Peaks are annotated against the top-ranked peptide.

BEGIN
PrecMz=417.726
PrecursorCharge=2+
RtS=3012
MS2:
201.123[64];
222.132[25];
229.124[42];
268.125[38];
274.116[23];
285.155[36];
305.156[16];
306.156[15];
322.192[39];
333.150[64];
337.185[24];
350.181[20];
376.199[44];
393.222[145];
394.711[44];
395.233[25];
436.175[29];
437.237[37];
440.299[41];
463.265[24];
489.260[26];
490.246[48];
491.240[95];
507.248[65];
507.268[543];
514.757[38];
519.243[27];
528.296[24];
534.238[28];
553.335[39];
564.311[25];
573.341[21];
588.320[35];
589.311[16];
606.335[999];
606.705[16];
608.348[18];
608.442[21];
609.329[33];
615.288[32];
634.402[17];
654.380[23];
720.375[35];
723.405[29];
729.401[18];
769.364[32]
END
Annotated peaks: 322.192 -> y2; 393.222 -> y3; 507.268 -> y4; 606.335 -> y5; 305.156 -> y2-NH3; 376.199 -> y3-NH3; 489.260 -> y4-H2O; 490.246 -> y4-NH3; 589.311 -> y5-NH3; 201.123 -> a2; 285.155 -> internal VNA
Likeliest peptide: DLVNAFR
ID confidence: confident, 99%
Lower-ranked matches: none found
Calculated mass: 833.4396 Da; Matched intensity: 64%; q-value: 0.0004; Protein match: GldK (gldK, Q5EGM5); Position in protein: 304-310; Observed mass: 833.437 Da; Order not shown by the fragments: D1-L2, F6-R7

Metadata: Origin (species): Flavobacterium johnsoniae. Digestion of the proteins employed trypsin. The experiment used timsTOF Pro as its mass spectrometer.